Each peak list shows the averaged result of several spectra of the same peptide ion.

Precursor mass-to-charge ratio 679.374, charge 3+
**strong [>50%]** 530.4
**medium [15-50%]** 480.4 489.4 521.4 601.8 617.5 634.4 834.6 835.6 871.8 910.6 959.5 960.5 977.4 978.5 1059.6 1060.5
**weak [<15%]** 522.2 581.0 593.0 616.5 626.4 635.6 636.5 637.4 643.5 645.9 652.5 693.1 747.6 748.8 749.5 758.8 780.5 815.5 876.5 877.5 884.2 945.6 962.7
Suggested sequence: LGVAHHGGFTPQSILNLFK
Confidence: 99%
Also possible: none in contention
Modified residues: none; Elemental formula: C95H146N26O24; Calculated monoisotopic mass: 2035.1003 Da; Share of listed intensity explained: 77%; Cleavages seen: 9 of 18; Source protein: Uncharacterized methyltransferase C1347.09 (SPBC1347.09, O94628); Residues: 207-225; Species: Schizosaccharomyces pombe; Order not shown by the fragments: L1-V3, A4-F9, L17-K19
Labelled peaks:
* 521.4 = y4
* 634.4 = y5
* 747.6 = y6
* 834.6 = y7
* 962.7 = y8
* 1059.6 = y9
* 530.4 = y9^2
* 581.0 = y10^2
* 884.2 = y16^2
* 876.5 = b9
* 977.4 = b10
* 489.4 = b10^2
* 601.8 = b12^2
* 758.8 = b15^2
* 815.5 = b16^2
* 959.5 = b10-H2O
* 480.4 = b10-H2O^2
* 593.0 = b12-H2O^2
* 636.5 = b13-H2O^2
* 693.1 = b14-H2O^2
* 749.5 = b15-H2O^2
* 945.6 = b18^2 or y8-NH3
* 635.6 = y5 M+1
* 835.6 = y7 M+1
* 960.5 = b10-H2O M+1
* 978.5 = b10 M+1
* 1060.5 = y9 M+1

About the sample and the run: In terms of species, the sample is from Schizosaccharomyces pombe. The fragments were produced by CID. Fragment masses are of low resolution, good to about 0.5 m/z.